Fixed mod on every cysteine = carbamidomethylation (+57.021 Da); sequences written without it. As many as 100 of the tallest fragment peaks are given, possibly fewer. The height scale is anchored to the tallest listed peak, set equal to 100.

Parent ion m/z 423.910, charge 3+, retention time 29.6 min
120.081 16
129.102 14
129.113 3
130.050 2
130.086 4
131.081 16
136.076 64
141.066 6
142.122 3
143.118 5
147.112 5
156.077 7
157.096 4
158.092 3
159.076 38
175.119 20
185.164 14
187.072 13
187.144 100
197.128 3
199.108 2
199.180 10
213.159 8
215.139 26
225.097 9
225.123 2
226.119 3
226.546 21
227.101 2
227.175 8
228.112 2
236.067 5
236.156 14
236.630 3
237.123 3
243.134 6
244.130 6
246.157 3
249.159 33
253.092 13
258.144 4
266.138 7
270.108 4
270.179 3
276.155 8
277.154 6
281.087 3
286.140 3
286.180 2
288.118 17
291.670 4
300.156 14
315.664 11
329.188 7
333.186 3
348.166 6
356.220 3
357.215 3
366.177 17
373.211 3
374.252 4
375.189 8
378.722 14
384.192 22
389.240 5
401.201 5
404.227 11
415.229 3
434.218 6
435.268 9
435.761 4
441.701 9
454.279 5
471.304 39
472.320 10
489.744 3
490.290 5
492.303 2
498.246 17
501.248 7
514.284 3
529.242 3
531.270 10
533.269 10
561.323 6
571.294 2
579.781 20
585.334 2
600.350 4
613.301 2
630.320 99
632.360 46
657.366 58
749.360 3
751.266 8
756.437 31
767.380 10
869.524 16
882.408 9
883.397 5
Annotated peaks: 175.12 (y1), 374.25 (y3), 471.30 (y4), 236.16 (y4(2+)), 600.35 (y5), 657.37 (y6), 329.19 (y6(2+)), 756.44 (y7), 378.72 (y7(2+)), 869.52 (y8), 435.27 (y8(2+)), 159.08 (b2), 288.12 (b3), 401.20 (b4), 514.28 (b5), 158.09 (y1-NH3), 454.28 (y4-NH3), 291.67 (y5-H2O(2+)), 141.07 (b2-H2O), 270.11 (b3-H2O), 131.08 (a2), 373.21 (a4), 270.18 (internal LVG), 286.14 (internal VGE), 300.16 (internal GEI), 356.22 (internal EIL), 129.11 (R immonium)
Ranking: {"TGEILVGEPAKR": "99%"}
Mods: none; Monoisotopic mass: 1268.7089 Da; Bonds covered: 9 of 11; Measured neutral mass: 1268.708 Da; Residues whose order the peaks leave open: T1-G2, A10-K11
Looks chimeric with: LYLDHPEASAR (3+), giving 246.16 (y2), 277.15 (b2), 333.19 (y3), 404.23 (y4), 533.27 (y5), 630.32 (y6), 767.38 (y7), 882.41 (y8)

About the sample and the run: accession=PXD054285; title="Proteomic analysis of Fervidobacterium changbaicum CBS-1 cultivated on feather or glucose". Species of origin: Fervidobacterium changbaicum. The sample: strain: CBS-1; genome: CP026721. The sample was digested using trypsin. Measured on Orbitrap Exploris 480.